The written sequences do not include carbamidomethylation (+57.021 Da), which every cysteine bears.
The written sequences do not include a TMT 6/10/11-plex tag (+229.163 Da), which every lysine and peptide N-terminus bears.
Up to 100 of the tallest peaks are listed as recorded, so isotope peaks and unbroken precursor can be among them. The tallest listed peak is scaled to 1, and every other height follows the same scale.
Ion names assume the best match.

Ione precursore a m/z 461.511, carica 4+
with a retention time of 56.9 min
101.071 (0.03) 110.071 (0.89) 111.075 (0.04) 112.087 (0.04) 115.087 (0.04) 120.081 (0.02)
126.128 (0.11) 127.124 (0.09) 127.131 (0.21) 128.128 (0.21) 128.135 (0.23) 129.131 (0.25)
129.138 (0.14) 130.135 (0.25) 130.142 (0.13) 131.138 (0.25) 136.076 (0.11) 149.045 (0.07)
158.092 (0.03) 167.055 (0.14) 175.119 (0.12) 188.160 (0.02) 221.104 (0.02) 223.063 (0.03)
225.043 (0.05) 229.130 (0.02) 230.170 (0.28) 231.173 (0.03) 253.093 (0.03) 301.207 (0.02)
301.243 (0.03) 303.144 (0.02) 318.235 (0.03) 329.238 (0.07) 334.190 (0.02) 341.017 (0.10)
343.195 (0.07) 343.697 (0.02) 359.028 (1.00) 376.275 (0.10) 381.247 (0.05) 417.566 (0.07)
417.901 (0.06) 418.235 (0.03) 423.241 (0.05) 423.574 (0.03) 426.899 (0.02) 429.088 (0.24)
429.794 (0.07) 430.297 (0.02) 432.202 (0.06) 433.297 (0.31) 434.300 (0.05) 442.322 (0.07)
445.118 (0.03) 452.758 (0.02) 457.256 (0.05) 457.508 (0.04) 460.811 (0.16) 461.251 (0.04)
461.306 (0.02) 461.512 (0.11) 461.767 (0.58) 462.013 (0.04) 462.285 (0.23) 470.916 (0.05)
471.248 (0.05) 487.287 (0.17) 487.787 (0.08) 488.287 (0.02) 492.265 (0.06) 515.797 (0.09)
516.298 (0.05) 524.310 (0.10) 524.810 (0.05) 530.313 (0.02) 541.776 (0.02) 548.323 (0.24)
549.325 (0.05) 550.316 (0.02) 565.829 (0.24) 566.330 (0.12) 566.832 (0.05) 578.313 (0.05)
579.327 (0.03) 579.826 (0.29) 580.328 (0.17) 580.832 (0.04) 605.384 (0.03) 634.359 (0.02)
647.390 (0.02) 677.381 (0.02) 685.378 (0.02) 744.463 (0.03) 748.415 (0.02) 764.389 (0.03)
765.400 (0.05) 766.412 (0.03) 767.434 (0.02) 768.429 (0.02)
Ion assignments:
* 376.275 = y1 +K
* 433.297 = y2 +G
* 548.323 = y3 +D
* 685.378 = y4 +H
* 343.195 = y4²⁺
* 229.130 = y4³⁺
* 541.776 = y8²⁺
* 329.238 = b1 +V
* 442.322 = b2 +L
* 605.384 = b3 +Y
* 381.247 = b4²⁺ +R
* 487.287 = b6²⁺ +PD
* 515.797 = b7²⁺ +G
* 579.826 = b8²⁺ +Q
* 470.916 = b10³⁺ +HD
* 530.313 = y3-H2O
* 334.190 = y4-H2O²⁺
* 744.463 = b4-NH3
* 301.243 = a1
* 457.256 = precursor-NH3⁴⁺
* 461.512 = precursor⁴⁺
* 253.093 = internal HD
* 101.071 = Q immonium
* 110.071 = H immonium
* 112.087 = R-NH3 immonium
* 136.076 = Y immonium
* 230.170 = cleaved tag
* 126.128 = reporter ion
* 127.124 = reporter ion
* 127.131 = reporter ion
* 128.128 = reporter ion
* 128.135 = reporter ion
* 129.131 = reporter ion
* 129.138 = reporter ion
* 130.135 = reporter ion
* 130.142 = reporter ion
* 131.138 = reporter ion
* 111.075 = H immonium iso1
* 231.173 = cleaved tag iso1
* 343.697 = y4²⁺ iso1
* 434.300 = y2 iso1
* 457.508 = precursor-NH3⁴⁺ iso1
* 471.248 = b10³⁺ iso1
* 487.787 = b6²⁺ iso1
* 488.287 = b6²⁺ iso2
* 516.298 = b7²⁺ iso1
* 549.325 = y3 iso1
* 580.328 = b8²⁺ iso1
* 580.832 = b8²⁺ iso2
Candidate: VLYRPDGQHDGK
Confidence: 99%
Molecular formula: C76[13C]8H133N21[15N]2O23

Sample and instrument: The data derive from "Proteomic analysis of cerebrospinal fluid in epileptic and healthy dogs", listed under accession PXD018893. Material from Canis lupus familiaris was analysed. Sample details: material: cerebrospinal fluid. Digestion was done with trypsin. Spectrometer: Q Exactive Plus.